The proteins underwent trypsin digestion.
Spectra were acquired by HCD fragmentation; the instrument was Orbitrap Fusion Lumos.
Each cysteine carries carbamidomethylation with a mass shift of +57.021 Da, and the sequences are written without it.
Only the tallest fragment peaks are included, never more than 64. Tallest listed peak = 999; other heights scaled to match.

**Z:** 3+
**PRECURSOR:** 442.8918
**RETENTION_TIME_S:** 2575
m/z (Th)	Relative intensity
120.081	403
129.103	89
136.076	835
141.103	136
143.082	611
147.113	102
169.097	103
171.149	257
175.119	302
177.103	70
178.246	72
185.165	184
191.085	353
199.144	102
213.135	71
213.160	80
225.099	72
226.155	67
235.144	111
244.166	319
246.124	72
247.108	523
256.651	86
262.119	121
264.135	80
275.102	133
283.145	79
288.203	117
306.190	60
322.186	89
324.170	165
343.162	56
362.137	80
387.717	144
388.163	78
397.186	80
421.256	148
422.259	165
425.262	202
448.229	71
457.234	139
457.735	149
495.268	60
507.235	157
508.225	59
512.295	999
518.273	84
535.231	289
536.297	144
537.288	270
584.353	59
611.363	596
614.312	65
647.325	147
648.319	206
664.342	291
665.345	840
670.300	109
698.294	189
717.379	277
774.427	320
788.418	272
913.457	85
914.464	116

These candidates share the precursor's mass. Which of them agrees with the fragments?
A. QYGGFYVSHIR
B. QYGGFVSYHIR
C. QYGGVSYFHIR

Answer: A
Ion matches (b and y): 10 for A, 7 for B and 5 for C.

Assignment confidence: 99%
Peak assignments:
512.30 → y4
136.08 → Y immonium
611.36 → y5
120.08 → F immonium
774.43 → y6
175.12 → y1
535.23 → b5-H2O
425.26 → y3
698.29 → b6-H2O
324.17 → VSH internal
387.72 → y6++
275.10 → b2-NH3
262.12 → GGF internal
288.20 → y2
256.65 → y4++
518.27 → y9++
264.14 → a2
388.16 → b4-H2O
213.14 → y3++
495.27 → y4-NH3